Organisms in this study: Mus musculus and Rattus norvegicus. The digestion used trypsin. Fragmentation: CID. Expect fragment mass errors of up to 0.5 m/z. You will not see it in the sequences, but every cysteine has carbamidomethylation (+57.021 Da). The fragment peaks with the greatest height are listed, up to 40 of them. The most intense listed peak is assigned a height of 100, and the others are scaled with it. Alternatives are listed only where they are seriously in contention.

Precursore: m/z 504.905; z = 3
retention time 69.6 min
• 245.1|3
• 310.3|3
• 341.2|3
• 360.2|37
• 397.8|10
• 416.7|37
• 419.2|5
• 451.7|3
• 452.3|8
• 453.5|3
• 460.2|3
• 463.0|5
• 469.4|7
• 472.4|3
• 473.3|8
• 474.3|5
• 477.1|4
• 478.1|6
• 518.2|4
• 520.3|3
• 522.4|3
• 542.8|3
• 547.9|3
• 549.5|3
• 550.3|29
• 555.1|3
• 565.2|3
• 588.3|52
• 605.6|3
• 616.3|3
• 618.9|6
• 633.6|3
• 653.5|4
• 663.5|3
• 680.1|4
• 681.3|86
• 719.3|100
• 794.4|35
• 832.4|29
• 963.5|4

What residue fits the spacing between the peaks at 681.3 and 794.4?
The distance between the peaks is 113.1, which fits the residue mass of leucine or isoleucine (L/I), 113.1.

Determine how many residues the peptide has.
12 residues in total.

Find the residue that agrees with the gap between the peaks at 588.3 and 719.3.
Observed difference: 131.0. Matching residue: methionine (M). Residue mass: 131.0.

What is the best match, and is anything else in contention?
1) IYAAMMIMDYYK: secure

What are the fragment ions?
{"719.3": "y(5)", "681.3": "b(6)", "588.3": "y(4)", "416.7": "y(6)^2", "360.2": "y(5)^2", "794.4": "b(7)", "550.3": "b(5)", "832.4": "y(6)", "397.8": "b(7)^2", "473.3": "y(3)", "618.9": "y(10)^2", "419.2": "b(4)", "963.5": "y(7)", "547.9": "y(8)^2", "341.2": "b(6)^2"}